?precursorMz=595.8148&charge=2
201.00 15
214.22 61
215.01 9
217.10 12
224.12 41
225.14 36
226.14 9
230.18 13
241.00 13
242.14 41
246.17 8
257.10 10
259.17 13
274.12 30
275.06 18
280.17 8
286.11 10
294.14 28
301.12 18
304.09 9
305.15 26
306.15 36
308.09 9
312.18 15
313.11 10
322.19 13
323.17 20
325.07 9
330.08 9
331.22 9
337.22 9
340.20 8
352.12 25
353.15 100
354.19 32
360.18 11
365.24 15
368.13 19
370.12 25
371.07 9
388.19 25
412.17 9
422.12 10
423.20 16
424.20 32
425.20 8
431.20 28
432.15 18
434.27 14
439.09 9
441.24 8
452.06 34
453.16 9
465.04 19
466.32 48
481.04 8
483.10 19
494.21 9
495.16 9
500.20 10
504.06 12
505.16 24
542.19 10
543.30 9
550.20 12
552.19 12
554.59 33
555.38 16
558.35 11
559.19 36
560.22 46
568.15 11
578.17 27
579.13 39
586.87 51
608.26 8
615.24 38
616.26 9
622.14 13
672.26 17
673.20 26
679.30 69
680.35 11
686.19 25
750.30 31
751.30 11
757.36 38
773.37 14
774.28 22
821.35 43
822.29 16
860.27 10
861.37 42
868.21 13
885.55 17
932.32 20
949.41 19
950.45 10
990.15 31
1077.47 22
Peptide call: QLQAAGGISAM[+15.9949]K (very high, 99%)
Precursor mass error: +2.1 ppm
Explained intensity: 38%
Bond coverage: 7 of 11
Protein: Cell division protein FtsZ (ftsZ, P17865)
Taxon: Bacillus subtilis
What each peak is:
mz,ion
214.22,a2
224.12,b2-H2O
242.14,b2
294.14,y2
352.12,b3-H2O
353.15,b3-NH3
354.19,b3-NH3 iso1
365.24,y3
370.12,b3
371.07,b3 iso1
423.20,b4-H2O
424.20,b4-NH3
425.20,b4-NH3 iso1
441.24,b4
452.06,y4
453.16,y4 iso1
494.21,b5-H2O
495.16,b5-NH3
552.19,b6-NH3
586.87,precursor-H2O^2
608.26,b7-H2O
679.30,y7
680.35,y7 iso1
750.30,y8
751.30,y8 iso1
821.35,y9
822.29,y9 iso1
949.41,y10
950.45,y10 iso1

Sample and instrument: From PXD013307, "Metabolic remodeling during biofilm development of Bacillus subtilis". Taxon: Bacillus subtilis subsp. subtilis NCIB 3610 = ATCC 6051 = DSM 10. Sample details: strain: NCIB 3610; material: pellicle biofilm cells; time: 32 h. Peptides were generated by digestion with trypsin. Peptide fragmentation: HCD. Expect fragment mass errors of up to 0.5 m/z.